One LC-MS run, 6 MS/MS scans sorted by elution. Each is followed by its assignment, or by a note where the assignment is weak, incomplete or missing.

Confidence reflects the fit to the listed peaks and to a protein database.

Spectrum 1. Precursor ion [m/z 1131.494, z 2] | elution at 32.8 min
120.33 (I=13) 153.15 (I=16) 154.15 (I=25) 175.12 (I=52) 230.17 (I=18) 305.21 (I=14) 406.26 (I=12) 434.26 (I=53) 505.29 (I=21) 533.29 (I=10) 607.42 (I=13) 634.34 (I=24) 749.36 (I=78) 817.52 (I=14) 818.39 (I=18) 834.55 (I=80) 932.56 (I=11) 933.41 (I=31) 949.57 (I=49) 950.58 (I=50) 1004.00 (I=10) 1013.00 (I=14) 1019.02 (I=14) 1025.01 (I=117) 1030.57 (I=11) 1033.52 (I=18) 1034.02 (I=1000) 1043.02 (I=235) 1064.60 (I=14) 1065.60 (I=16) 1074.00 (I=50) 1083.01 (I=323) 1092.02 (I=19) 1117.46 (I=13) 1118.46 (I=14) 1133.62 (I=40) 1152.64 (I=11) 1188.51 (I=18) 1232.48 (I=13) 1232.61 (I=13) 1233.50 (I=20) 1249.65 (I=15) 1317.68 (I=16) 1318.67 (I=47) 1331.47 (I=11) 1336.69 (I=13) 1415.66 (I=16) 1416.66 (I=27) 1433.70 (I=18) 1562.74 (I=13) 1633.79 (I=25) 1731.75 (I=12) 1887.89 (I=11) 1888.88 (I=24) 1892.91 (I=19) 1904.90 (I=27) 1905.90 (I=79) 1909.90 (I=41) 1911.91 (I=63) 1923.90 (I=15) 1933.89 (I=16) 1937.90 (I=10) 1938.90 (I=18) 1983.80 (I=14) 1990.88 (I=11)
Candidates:
1) (+304.21)-EAEDS(+79.97)DS(+79.97)DDNIK(+304.21)R (almost certain, 99%)
Calculated monoisotopic mass: 2260.9747 Da; Explained intensity: 19%; Bonds covered: 9 of 12; From protein: Protein IWS1 homolog (IWS1, Q96ST2); Location: 507-519; Order not fixed by the main ion series: S5-S7, N10-I11
What each peak is: y1 +R at 175.12 | y2 +K(+304.21) at 607.42 | y4 +NI at 834.55 | y5 +D at 949.57 | y6 +D at 1064.60 | b1 +(+304.21)-E at 434.26 | b2 +A at 505.29 | b3 +E at 634.34 | b4 +D at 749.36 | y4-NH3 at 817.52 | y5-NH3 at 932.56 | y7-H3PO4 at 1133.62 | y9-H3PO4 at 1415.66 | b5-H3PO4 at 818.39 | b6-H3PO4 at 933.41 | a1 at 406.26 | tag ion at 305.21 | y5 iso1 at 950.58 | y6 iso1 at 1065.60

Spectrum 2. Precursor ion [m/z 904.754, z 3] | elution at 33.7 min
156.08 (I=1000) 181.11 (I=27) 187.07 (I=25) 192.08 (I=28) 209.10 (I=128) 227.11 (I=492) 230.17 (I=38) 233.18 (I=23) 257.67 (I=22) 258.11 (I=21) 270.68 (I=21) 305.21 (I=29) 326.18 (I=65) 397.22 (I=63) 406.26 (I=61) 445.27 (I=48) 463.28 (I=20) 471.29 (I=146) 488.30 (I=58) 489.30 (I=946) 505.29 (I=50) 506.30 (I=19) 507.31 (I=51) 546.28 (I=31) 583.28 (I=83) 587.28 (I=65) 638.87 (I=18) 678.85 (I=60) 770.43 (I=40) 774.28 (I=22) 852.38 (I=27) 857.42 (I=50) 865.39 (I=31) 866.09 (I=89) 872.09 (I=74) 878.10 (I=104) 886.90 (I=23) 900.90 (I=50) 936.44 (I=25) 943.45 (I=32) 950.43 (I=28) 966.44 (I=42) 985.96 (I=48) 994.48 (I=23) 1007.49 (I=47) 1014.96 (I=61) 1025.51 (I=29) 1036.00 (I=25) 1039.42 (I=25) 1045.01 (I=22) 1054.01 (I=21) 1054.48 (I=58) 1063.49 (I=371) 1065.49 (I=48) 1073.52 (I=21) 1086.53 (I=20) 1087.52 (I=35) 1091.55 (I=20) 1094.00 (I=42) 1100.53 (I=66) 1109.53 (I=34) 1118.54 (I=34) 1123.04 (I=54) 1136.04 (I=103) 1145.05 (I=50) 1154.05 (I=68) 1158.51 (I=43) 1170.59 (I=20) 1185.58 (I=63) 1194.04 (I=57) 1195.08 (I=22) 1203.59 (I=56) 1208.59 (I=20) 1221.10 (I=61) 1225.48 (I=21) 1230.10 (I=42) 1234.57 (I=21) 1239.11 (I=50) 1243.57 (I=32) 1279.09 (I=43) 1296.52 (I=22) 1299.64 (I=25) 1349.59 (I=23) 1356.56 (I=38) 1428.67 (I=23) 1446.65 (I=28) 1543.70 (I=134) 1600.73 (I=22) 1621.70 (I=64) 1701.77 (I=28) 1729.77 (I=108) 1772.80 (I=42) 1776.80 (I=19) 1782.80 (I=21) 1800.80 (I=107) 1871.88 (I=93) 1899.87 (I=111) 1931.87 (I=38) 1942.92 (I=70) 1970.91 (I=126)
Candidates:
1) (+304.21)-TT(+79.97)PPPGRPPAPSSEEEDGEAVAH (almost certain, 99%)
Calculated monoisotopic mass: 2711.2401 Da; Explained intensity: 60%; Bonds covered: 13 of 22; From protein: Protein LRATD2 (LRATD2, Q96KN1); Location: 288-310; Order not fixed by the main ion series: P5-R7, P8-A10, P11-E15, E16-D17
What each peak is: y1 +H at 156.08 | y2 +A at 227.11 | y3 +V at 326.18 | y4 +A at 397.22 | y6 +GE at 583.28 | y13 at 1356.56 | y16 +PPA at 1621.70 | y19 +PGR at 1931.87 | y19^2 at 966.44 | y20^2 +P at 1014.96 | y21^2 +P at 1063.49 | b1 +(+304.21)-T at 406.26 | b2 +T(+79.97) at 587.28 | b7 at 1091.55 | b7^2 at 546.28 | b10^2 +PPA at 678.85 | b15^2 at 943.45 | b17^2 +ED at 1065.49 | b18^2 +G at 1094.00 | b19^2 +E at 1158.51 | b20^2 +A at 1194.04 | b21^2 +V at 1243.57 | b22^2 +A at 1279.09 | y2-H2O at 209.10 | y21-H2O^2 at 1054.48 | b2-H3PO4 at 489.30 | b8-H2O at 1170.59 | b18-H3PO4^2 at 1045.01 | b19-H3PO4^2 at 1109.53 | b20-H3PO4^2 at 1145.05 | b21-H2O^2 at 1234.57 | b22-H3PO4^2 at 1230.10 | parent-H3PO4^3 at 872.09 | internal GE at 187.07 | internal GEA at 258.11 | internal PPPGR at 505.29 | tag ion at 305.21

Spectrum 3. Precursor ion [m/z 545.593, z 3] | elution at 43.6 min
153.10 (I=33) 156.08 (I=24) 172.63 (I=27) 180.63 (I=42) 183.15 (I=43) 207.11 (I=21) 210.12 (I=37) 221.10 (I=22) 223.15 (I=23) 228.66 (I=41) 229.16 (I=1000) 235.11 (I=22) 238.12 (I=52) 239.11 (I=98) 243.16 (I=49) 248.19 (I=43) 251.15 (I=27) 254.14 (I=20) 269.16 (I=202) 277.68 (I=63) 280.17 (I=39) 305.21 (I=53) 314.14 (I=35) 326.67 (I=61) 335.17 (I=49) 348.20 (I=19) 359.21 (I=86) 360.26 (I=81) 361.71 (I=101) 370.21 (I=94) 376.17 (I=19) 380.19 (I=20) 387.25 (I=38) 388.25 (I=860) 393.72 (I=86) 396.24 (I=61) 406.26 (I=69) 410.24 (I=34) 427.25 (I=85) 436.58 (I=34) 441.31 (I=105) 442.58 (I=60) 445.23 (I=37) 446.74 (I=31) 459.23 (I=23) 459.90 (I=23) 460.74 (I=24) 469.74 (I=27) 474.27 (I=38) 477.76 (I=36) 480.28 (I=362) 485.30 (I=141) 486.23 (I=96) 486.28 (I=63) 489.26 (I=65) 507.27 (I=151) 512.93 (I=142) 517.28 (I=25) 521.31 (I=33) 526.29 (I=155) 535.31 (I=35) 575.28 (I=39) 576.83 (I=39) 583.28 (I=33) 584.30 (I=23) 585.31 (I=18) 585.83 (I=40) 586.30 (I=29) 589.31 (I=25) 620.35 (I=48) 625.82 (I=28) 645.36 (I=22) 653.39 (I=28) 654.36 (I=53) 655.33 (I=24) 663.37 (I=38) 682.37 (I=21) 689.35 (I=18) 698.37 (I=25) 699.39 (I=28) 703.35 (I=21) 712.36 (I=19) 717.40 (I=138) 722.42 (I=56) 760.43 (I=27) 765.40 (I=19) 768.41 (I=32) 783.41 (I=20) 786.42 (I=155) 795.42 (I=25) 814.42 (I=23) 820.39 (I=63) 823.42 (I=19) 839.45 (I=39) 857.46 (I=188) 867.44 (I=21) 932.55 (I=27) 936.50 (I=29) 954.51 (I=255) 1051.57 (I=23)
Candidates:
1) (+304.21)-T(+79.97)PPAS(+79.97)PLHTHI (almost certain, 99%)
Calculated monoisotopic mass: 1633.7591 Da; Explained intensity: 34%; Bonds covered: 7 of 10; From protein: Copine-5 (CPNE5, Q9HCH3); Location: 583-593; Order not fixed by the main ion series: P3-S5, H10-I11
What each peak is: y2 +HI at 269.16 | y3 +T at 370.21 | y4 +H at 507.27 | y4^2 at 254.14 | y5 +L at 620.35 | y6 +P at 717.40 | y6^2 at 359.21 | y10^2 at 575.28 | b1 +(+304.21)-T(+79.97) at 486.23 | b2 +P at 583.28 | y2-H2O at 251.15 | y4-H2O at 489.26 | y6-H2O at 699.39 | y7-H3PO4 at 786.42 | y7-H3PO4^2 at 393.72 | y8-H3PO4 at 857.46 | y9-H3PO4 at 954.51 | y9-H3PO4^2 at 477.76 | y10-H3PO4 at 1051.57 | y10-H3PO4^2 at 526.29 | b2-H3PO4 at 485.30 | b4-H3PO4 at 653.39 | b5-H3PO4 at 820.39 | b8-H3PO4^2 at 584.30 | b10-H3PO4^2 at 703.35 | parent-H3PO4^3 at 512.93 | internal PLH at 348.20 | internal HTH at 376.17 | internal PLHTH at 586.30 | tag ion at 305.21

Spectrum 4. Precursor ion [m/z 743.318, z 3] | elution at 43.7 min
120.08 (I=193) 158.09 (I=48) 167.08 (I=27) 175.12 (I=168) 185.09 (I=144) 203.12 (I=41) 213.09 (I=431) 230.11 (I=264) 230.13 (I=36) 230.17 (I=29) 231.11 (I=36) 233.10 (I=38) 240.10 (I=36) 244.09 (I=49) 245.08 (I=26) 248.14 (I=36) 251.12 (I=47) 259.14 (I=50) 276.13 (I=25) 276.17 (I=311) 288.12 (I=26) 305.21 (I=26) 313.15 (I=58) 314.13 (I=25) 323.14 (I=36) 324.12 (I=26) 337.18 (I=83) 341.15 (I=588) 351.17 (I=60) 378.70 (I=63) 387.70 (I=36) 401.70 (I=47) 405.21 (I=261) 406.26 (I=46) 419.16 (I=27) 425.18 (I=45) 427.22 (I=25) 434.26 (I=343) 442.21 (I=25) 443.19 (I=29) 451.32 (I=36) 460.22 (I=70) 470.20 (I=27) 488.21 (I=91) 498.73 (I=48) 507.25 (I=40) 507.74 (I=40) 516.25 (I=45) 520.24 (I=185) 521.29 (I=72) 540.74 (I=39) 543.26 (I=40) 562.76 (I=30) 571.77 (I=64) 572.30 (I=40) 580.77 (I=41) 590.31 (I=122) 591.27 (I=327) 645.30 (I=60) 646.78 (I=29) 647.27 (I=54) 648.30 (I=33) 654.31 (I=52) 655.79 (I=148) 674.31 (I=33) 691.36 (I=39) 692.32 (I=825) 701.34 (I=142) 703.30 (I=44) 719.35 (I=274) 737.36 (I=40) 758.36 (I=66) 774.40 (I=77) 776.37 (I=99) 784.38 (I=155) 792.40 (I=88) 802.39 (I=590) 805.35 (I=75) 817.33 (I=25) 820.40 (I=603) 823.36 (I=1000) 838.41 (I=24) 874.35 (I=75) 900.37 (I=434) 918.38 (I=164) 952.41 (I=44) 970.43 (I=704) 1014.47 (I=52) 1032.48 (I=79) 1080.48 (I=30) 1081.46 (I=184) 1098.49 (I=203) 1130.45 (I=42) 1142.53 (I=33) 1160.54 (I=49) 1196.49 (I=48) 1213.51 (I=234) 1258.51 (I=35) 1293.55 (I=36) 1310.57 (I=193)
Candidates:
1) (+304.21)-ESS(+79.97)ETPDQFMTADETR (more likely than not, 70%)
2) (+304.21)-ES(+79.97)SETPDQFMTADETR (less likely, 20%)
3) (+304.21)-ESSET(+79.97)PDQFMTADETR (less likely, 5%)
Localization is not certain.
From protein: CD44 antigen (CD44, P16070); Location: 716-731
What each peak is (best match): y1 +R at 175.12 | y2 +T at 276.17 | y3 +E at 405.21 | y4 +D at 520.24 | y5 +A at 591.27 | y6 +T at 692.32 | y7 +M at 823.36 | y8 +F at 970.43 | y9 +Q at 1098.49 | y10 +D at 1213.51 | y11 +P at 1310.57 | y11^2 at 655.79 | b1 +(+304.21)-E at 434.26 | b2 +S at 521.29 | b4 +S(+79.97)E at 817.33 | b5 +T at 918.38 | b7 +PD at 1130.45 | b8 +Q at 1258.51 | y1-NH3 at 158.09 | y2-NH3 at 259.14 | y6-H2O at 674.31 | y7-H2O at 805.35 | y8-H2O at 952.41 | y9-H2O at 1080.48 | y9-NH3 at 1081.46 | y9-H2O^2 at 540.74 | y10-NH3 at 1196.49 | y11-H2O^2 at 646.78 | y11-NH3^2 at 647.27 | b3-H3PO4 at 590.31 | b4-H3PO4 at 719.35 | b5-H3PO4 at 820.40 | b5-H2O at 900.37 | b7-H3PO4 at 1032.48 | b8-H3PO4 at 1160.54 | a1 at 406.26 | internal PD-CO at 185.09 | internal PD at 213.09 | internal MT at 233.10 | internal DQ at 244.09 | internal DE at 245.08 | internal QF-CO at 248.14 | internal QF at 276.13 | internal TAD at 288.12 | internal TPD at 314.13 | internal PDQ at 341.15 | internal MTAD at 419.16 | internal PDQF at 488.21 | immonium F at 120.08 | tag ion at 305.21

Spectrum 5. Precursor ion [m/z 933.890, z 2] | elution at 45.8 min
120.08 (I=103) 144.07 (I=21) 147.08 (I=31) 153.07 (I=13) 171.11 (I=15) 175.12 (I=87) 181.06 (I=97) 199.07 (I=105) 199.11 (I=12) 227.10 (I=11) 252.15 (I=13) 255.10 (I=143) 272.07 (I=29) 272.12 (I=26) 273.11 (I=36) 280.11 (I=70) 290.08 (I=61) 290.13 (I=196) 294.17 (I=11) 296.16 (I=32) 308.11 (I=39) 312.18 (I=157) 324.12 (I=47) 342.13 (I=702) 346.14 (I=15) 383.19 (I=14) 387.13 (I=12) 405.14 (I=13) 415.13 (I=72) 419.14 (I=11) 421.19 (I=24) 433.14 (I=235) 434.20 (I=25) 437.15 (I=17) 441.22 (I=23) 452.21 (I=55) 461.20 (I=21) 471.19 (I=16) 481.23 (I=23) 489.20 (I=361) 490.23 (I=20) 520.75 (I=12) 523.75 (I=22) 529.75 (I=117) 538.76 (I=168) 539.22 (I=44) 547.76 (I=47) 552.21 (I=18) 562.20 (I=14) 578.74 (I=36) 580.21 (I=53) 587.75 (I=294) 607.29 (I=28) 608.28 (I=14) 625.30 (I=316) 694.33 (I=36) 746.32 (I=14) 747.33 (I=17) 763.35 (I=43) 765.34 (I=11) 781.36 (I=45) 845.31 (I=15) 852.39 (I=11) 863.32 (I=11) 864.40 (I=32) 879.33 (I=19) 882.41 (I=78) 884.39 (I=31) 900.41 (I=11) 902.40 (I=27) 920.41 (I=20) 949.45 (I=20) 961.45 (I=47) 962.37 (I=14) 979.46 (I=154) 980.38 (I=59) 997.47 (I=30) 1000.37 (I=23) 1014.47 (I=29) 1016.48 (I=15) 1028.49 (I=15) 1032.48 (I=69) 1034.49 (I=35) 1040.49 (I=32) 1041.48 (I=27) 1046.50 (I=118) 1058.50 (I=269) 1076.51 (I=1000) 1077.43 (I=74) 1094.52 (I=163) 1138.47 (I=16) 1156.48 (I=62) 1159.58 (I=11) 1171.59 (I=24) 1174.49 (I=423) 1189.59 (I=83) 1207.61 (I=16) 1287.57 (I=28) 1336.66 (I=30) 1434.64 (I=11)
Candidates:
1) (+42.01)-TEC(+57.02)FLPPTSS(+79.97)PSEHR (highly likely, 95%)
Calculated monoisotopic mass: 1865.7655 Da; Explained intensity: 58%; Bonds covered: 12 of 14; From protein: RalA-binding protein 1 (RALBP1, Q15311); Location: 2-16; Order not fixed by the main ion series: S9-S10, P11-S12
What each peak is: y1 +R at 175.12 | y2 +H at 312.18 | y3 +E at 441.22 | y5 +PS at 625.30 | y7 +SS(+79.97) at 879.33 | y8 +T at 980.38 | y9 +P at 1077.43 | y9^2 at 539.22 | y10 +P at 1174.49 | y10^2 at 587.75 | y11 +L at 1287.57 | y12 +F at 1434.64 | b1 +(+42.01)-T at 144.07 | b2 +E at 273.11 | b3 +C(+57.02) at 433.14 | b4 +F at 580.21 | y2-H2O at 294.17 | y5-H2O at 607.29 | y5-NH3 at 608.28 | y6-H3PO4 at 694.33 | y7-H3PO4 at 781.36 | y8-H3PO4 at 882.41 | y8-H2O at 962.37 | y9-H3PO4 at 979.46 | y9-H3PO4^2 at 490.23 | y10-H3PO4 at 1076.51 | y10-H2O at 1156.48 | y10-H3PO4^2 at 538.76 | y10-H2O^2 at 578.74 | y11-H3PO4 at 1189.59 | y12-H3PO4 at 1336.66 | b2-H2O at 255.10 | b3-H2O at 415.13 | b4-H2O at 562.20 | a3 at 405.14 | a4 at 552.21 | internal PT-CO at 171.11 | internal PT at 199.11 | internal EC(+57.02)-H2O at 272.07 | internal C(+57.02)F-CO at 280.11 | internal EC(+57.02) at 290.08 | internal PPT at 296.16 | internal C(+57.02)F at 308.11 | internal PPTS at 383.19 | internal EC(+57.02)F-H2O at 419.14 | internal C(+57.02)FL at 421.19 | internal EC(+57.02)F at 437.15 | immonium F at 120.08

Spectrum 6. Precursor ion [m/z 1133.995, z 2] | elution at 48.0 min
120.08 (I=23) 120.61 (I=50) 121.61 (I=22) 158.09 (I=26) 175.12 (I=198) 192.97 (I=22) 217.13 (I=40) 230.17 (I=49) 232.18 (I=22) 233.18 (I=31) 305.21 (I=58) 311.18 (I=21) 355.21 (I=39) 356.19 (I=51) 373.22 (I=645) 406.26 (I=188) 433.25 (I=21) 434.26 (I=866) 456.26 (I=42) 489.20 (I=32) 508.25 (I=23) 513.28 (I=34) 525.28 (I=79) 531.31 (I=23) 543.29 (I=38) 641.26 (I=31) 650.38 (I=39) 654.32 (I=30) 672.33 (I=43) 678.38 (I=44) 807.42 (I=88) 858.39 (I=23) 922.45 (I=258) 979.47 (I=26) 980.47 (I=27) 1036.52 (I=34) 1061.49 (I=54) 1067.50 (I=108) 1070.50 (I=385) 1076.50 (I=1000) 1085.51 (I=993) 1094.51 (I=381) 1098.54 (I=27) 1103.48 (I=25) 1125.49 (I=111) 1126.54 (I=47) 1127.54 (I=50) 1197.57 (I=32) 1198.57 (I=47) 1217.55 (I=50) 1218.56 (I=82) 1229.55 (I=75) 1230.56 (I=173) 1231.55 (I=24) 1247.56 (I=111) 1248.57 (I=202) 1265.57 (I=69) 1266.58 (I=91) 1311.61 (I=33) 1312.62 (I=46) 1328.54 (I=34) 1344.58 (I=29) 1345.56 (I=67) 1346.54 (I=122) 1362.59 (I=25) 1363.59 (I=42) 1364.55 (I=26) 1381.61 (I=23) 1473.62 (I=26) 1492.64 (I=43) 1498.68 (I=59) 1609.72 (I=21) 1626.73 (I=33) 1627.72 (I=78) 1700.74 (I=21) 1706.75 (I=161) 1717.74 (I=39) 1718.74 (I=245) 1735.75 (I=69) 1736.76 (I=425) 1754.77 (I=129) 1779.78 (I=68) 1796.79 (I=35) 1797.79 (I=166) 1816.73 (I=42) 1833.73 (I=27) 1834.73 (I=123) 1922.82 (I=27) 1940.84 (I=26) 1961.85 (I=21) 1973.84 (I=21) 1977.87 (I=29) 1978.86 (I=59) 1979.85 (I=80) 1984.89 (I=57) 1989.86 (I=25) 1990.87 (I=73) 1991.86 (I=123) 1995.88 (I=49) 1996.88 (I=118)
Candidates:
1) (+304.21)-EPFEDGFANGEEST(+79.97)PTR (highly likely, 95%)
Calculated monoisotopic mass: 2265.9752 Da; Explained intensity: 34%; Bonds covered: 12 of 16; From protein: Solute carrier family 12 member 2 (SLC12A2, P55011); Location: 253-269; Order not fixed by the main ion series: G10-E12, S13-T14, P15-T16
What each peak is: y1 +R at 175.12 | y3 +PT at 373.22 | y5 +ST(+79.97) at 641.26 | y16 at 1833.73 | b1 +(+304.21)-E at 434.26 | b2 +P at 531.31 | b3 +F at 678.38 | b4 +E at 807.42 | b5 +D at 922.45 | b6 +G at 979.47 | b7 +F at 1126.54 | b8 +A at 1197.57 | b9 +N at 1311.61 | b12 +GEE at 1626.73 | y1-NH3 at 158.09 | y3-H2O at 355.21 | y3-NH3 at 356.19 | y4-H3PO4 at 456.26 | y5-H3PO4 at 543.29 | y6-H3PO4 at 672.33 | y8-H3PO4 at 858.39 | y12-H3PO4 at 1247.56 | y13-H3PO4 at 1362.59 | y16-H3PO4 at 1735.75 | b14-H3PO4 at 1796.79 | a1 at 406.26 | a3 at 650.38 | a7 at 1098.54 | parent-NH3^2 at 1125.49 | internal PFED at 489.20 | immonium F at 120.08 | tag ion at 305.21 | b6 iso1 at 980.47 | b7 iso1 at 1127.54 | b8 iso1 at 1198.57 | b9 iso1 at 1312.62

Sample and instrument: The material is from Homo sapiens. The proteins had been digested by trypsin. The mass spectrometer used was Orbitrap Ascend, with HCD as the fragmentation method.